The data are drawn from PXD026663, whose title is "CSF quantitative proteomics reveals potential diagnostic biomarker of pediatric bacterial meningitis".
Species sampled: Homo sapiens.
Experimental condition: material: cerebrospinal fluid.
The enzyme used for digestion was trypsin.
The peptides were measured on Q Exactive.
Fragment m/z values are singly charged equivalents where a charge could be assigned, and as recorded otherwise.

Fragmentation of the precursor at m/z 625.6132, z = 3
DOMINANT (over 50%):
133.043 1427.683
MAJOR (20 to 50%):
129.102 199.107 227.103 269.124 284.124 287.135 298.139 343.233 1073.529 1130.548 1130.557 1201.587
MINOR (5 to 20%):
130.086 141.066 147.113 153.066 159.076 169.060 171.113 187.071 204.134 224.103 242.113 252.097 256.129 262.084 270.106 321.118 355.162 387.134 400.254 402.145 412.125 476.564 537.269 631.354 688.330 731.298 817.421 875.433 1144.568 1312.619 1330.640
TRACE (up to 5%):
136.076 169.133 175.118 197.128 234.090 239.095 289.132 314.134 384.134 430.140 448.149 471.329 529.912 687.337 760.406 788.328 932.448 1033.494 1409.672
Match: EGTC[Carbamidomethyl]PE[Carbamidomethyl]APTDEC[Carbamidomethyl]KPVK, toss-up; or EGTC[Carbamidomethyl]PEAPTDE[Carbamidomethyl]C[Carbamidomethyl]KPVK, long shot; or EGTC[Carbamidomethyl]PEAPTD[Carbamidomethyl]EC[Carbamidomethyl]KPVK, long shot
Localization is not certain.
What each peak is, taking the likeliest candidate: 129.102 y1-H2O, 130.086 y1-NH3, 133.043 immonium C(cam), 147.113 y1, 159.076 a2, 169.060 b2-H2O, 187.071 b2, 270.106 b3-H2O, 314.134 internal PTD, 343.233 y3, 355.162 internal PE[Carbamidomethyl]A, 430.140 b4-H2O, 448.149 b4, 471.329 y4, 529.912 y13^3+, 537.269 y9^2+, 631.354 y5, 731.298 internal PTDEC[Carbamidomethyl]K, 760.406 y6, 875.433 y7, 1073.529 y9, 1144.568 y10, 1312.619 y11-H2O, 1330.640 y11, 1409.672 y12-H2O, 1427.683 y12